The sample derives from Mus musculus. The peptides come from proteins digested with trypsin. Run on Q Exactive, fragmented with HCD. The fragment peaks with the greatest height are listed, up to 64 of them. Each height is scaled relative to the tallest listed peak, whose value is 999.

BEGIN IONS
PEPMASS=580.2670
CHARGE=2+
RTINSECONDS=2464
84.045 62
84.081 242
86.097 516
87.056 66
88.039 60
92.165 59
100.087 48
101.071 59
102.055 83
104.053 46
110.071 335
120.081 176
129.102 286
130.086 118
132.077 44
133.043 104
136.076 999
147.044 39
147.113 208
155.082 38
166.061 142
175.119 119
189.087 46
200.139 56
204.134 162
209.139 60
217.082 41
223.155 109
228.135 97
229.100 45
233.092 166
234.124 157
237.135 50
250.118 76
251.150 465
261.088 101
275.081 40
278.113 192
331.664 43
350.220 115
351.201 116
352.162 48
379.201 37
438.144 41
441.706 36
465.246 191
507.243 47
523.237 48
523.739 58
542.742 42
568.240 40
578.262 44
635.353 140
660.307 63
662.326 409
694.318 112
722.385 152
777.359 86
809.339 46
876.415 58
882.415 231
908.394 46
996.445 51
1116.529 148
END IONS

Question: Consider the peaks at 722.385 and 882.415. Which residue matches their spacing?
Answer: A difference of 160.030 is observed; it matches cysteine (C) with carbamidomethylation, residue mass 160.031.

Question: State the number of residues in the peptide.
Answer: 10 residues in total.

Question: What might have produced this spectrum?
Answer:
#1 YNC[Carbamidomethyl]SGLNFGK (99%)

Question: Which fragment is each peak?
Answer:
Imm-Y	136.076
Imm-L/I	86.097
y1-H2O	129.102
Imm-K-NH3	84.081
y8	882.415
y1	147.113
b2	278.113
y4	465.246
Imm-F	120.081
y2	204.134
y7	722.385
y6	635.353
y1-NH3	130.086
y3	351.201
Imm-C(cam)	133.043
b2-NH3	261.088
int(LN)	228.135
a2	250.118
Imm-N	87.056
int(LN-CO)	200.139
y9	996.445
b3	438.144
int(NC[Carbamidomethyl])	275.081
y8^2	441.706

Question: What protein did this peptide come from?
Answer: Thioredoxin-related transmembrane protein 2 (Tmx2, Q9D710), residues 184 to 193.

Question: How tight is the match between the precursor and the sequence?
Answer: +5.7 ppm, based on a calculated m/z of 580.2637.

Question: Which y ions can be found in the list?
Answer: y1, y2, y3, y4, y6, y7, y8 and y9.